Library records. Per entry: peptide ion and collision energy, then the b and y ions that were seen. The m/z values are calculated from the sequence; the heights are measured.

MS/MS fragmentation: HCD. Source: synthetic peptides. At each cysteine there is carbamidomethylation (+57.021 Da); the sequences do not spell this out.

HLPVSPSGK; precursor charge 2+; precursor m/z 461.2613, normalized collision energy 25
204.1343 (1) [y2] 251.1503 (68) [b2] 336.1898 (1) [y7^2] 388.2191 (7) [y4] 392.7318 (2) [y8^2]
475.2511 (4) [y5] 671.3723 (100) [y7] 784.4564 (5) [y8]

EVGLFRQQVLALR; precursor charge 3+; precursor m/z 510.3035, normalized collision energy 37
175.1190 (27) [y1] 229.1183 (5) [b2] 286.1397 (2) [b3] 288.2030 (5) [y2] 359.2401 (17) [y3]
472.3242 (33) [y4] 492.3091 (13) [y8^2] 565.8433 (61) [y9^2] 571.3926 (12) [y5] 622.3853 (8) [y10^2]
650.8961 (100) [y11^2] 699.4512 (5) [y6] 700.4302 (8) [y12^2] 702.3933 (2) [b6] 827.5098 (10) [y7]

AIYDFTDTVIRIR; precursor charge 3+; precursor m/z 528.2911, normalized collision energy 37
175.1190 (21) [y1] 185.1284 (16) [b2] 288.2030 (6) [y2] 328.7319 (2) [y5^2] 379.2558 (65) [y6^2]
436.7693 (7) [y7^2] 444.3041 (3) [y3] 487.2931 (16) [y8^2] 557.3882 (4) [y4] 560.8273 (100) [y9^2]
618.3408 (47) [y10^2] 656.4566 (3) [y5] 699.8724 (97) [y11^2] 756.4145 (2) [y12^2] 757.5043 (5) [y6]
872.5312 (4) [y7] 973.5789 (3) [y8]

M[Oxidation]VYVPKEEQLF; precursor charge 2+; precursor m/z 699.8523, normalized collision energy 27
166.0863 (19) [y1] 247.1111 (58) [b2] 279.1703 (20) [y2] 407.2289 (1) [y3] 410.1744 (100) [b3]
496.7415 (1) [b8^2] 509.2428 (36) [b4] 560.7708 (19) [b9^2] 576.8004 (2) [y9^2] 606.2956 (2) [b5]
617.3128 (9) [b10^2] 793.4091 (3) [y6] 863.4332 (2) [b7] 890.4618 (99) [y7] 989.5302 (24) [y8]
992.4758 (5) [b8] 1120.5343 (25) [b9] 1152.5935 (37) [y9] 1233.6184 (3) [b10] 1251.6620 (2) [y10]

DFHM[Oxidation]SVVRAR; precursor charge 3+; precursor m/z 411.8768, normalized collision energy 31
175.1190 (31) [y1] 246.1561 (10) [y2] 251.1664 (7) [y4^2] 263.1026 (7) [b2] 300.7007 (28) [y5^2]
344.2166 (72) [y6^2] 400.1616 (24) [b3] 417.7343 (90) [y7^2] 486.2638 (100) [y8^2] 501.3256 (7) [y4]
687.4260 (17) [y6]

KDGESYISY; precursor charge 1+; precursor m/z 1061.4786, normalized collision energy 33
244.1292 (36) [b2] 269.1132 (8) [y2] 301.1506 (8) [b3] 430.1932 (36) [b4] 517.2253 (30) [b5]
680.2886 (100) [b6] 793.3727 (100) [b7] 880.4047 (27) [b8]

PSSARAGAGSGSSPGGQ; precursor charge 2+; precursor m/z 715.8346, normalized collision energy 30
147.0764 (8) [y1] 185.0921 (3) [b2] 204.0979 (8) [y2] 261.1194 (5) [y3] 358.1721 (100) [y4]
445.2041 (12) [y5] 493.7361 (1) [b12^2] 499.2623 (4) [b5] 537.2521 (3) [b13^2] 570.2994 (2) [b6]
585.7785 (2) [b14^2] 589.2576 (1) [y7] 614.2892 (4) [b15^2] 627.3209 (2) [b7] 642.8000 (5) [b16^2]
733.3111 (2) [y9] 755.3795 (3) [b9] 842.4115 (3) [b10] 899.4330 (4) [b11] 986.4650 (8) [b12]
1073.4971 (45) [b13] 1088.5079 (1) [y13] 1159.5450 (1) [y14] 1227.5713 (3) [b15] 1246.5770 (3) [y15]
1284.5928 (6) [b16] 1333.6091 (3) [y16]

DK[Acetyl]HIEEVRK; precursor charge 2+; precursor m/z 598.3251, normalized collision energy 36
147.1128 (4) [y1] 286.1397 (14) [b2] 303.2139 (9) [y2] 402.2823 (38) [y3] 423.1987 (69) [b3]
455.7589 (89) [y7^2] 525.2723 (10) [b8^2] 531.3250 (24) [y4] 536.2827 (10) [b4] 540.8116 (28) [y8^2]
660.3675 (92) [y5] 665.3253 (6) [b5] 773.4516 (100) [y6] 794.3679 (9) [b6] 910.5105 (63) [y7]

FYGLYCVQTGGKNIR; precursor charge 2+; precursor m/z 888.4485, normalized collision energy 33
175.1190 (23) [y1] 288.2030 (7) [y2] 311.1390 (31) [b2] 368.1605 (100) [b3] 402.2459 (10) [y3]
481.2445 (14) [b4] 566.7982 (11) [y10^2] 587.3624 (8) [y5] 644.3839 (26) [y6] 704.8719 (10) [y12^2]
733.3826 (30) [y13^2] 745.4315 (51) [y7] 814.9143 (13) [y14^2] 873.4901 (97) [y8] 972.5585 (49) [y9]
1132.5891 (97) [y10] 1295.6525 (93) [y11] 1465.7581 (41) [y13]

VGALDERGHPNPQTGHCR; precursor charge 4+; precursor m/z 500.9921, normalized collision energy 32
157.0972 (14) [b2] 175.1190 (4) [y1] 228.1343 (6) [b3] 236.6079 (2) [y3^2] 335.1496 (4) [y2]
356.1664 (6) [y9^3] 428.1982 (48) [y7^2] 456.2453 (1) [b5] 472.2085 (4) [y3] 485.2196 (4) [y8^2]
515.9078 (9) [y13^3] 529.2300 (10) [y4] 533.7460 (30) [y9^2] 554.2501 (6) [y14^3] 573.7861 (6) [b11^2]
591.9448 (7) [y15^3] 615.6238 (18) [y16^3] 622.3126 (2) [b12^2] 630.2776 (25) [y5] 634.6310 (100) [y17^3]
686.3419 (1) [b13^2] 708.8367 (1) [y12^2] 758.3362 (5) [y6] 773.3580 (3) [y13^2] 798.4105 (1) [b8]
830.8715 (3) [y14^2] 855.3890 (45) [y7] 887.4135 (2) [y15^2] 935.4694 (5) [b9] 969.4319 (2) [y8]
1066.4847 (2) [y9]

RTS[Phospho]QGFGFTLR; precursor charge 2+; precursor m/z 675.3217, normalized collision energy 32
175.1190 (100) [y1] 258.1561 (45) [b2] 288.2030 (17) [y2] 389.2507 (12) [y3] 425.1544 (5) [b3]
536.3191 (9) [y4] 593.3406 (27) [y5] 610.2345 (7) [b5] 740.4090 (17) [y6] 757.3029 (13) [b6]
797.4304 (43) [y7] 814.3243 (8) [b7] 925.4890 (80) [y8] 961.3928 (13) [b8] 1092.4874 (8) [y9]
1175.5245 (7) [b10]

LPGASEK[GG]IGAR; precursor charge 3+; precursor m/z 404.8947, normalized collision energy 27
175.1190 (15) [y1] 208.6344 (3) [y4^2] 211.1441 (6) [b2] 246.1561 (5) [y2] 303.1775 (100) [y3]
329.7034 (8) [y5^2] 339.2027 (2) [b4] 399.2112 (6) [b7^2] 416.2616 (56) [y4] 426.2347 (3) [b5]
437.7407 (6) [y7^2] 473.2592 (10) [y8^2] 501.7700 (7) [y9^2] 550.2964 (70) [y10^2] 555.2773 (6) [b6]
658.3995 (9) [y5] 787.4421 (5) [y6] 797.4152 (5) [b7] 874.4741 (11) [y7] 945.5112 (8) [y8]
1002.5327 (9) [y9]

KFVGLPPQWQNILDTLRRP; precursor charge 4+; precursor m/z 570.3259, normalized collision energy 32
116.0706 (3) [y1] 272.1717 (1) [y2] 276.1707 (2) [b2] 321.7023 (23) [b6^2] 370.2287 (2) [b7^2]
375.2391 (4) [b3] 379.2194 (3) [y6^2] 432.2605 (6) [b4] 434.2580 (1) [b8^2] 435.7614 (8) [y7^2]
471.2650 (3) [y11^3] 492.3035 (8) [y8^2] 545.3446 (100) [b5] 549.3250 (44) [y9^2] 578.6530 (66) [y14^3]
613.3542 (41) [y10^2] 642.4045 (23) [y5] 706.3939 (91) [y11^2] 739.4501 (2) [b7] 761.4324 (3) [b13^2]
770.4232 (22) [y12^2] 818.9459 (45) [b14^2] 867.5087 (14) [b8] 870.5156 (1) [y7] 1053.5880 (1) [b9]